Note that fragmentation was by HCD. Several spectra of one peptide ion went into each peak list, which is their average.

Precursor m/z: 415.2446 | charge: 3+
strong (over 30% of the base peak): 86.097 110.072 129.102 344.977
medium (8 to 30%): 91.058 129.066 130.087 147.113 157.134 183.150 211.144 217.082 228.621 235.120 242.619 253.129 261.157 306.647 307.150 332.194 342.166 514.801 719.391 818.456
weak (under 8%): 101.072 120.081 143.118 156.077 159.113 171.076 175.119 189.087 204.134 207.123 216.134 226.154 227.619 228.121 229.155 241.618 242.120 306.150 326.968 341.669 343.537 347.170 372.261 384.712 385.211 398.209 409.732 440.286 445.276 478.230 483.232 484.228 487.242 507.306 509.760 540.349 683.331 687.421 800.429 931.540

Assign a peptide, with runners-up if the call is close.
SKPIVMERGVK
Chance of being right: 99%

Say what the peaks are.
Imm-L/I at 86.097 | y1-H2O at 129.102 | y1-NH3 at 130.087 | y1 at 147.113 | b2 at 216.134 | y2-NH3 at 229.155 | y9³⁺ at 343.537 | y7²⁺ at 409.732 | y9²⁺ at 514.801 | y6 at 719.391 | y7 at 818.456 | y8 at 931.540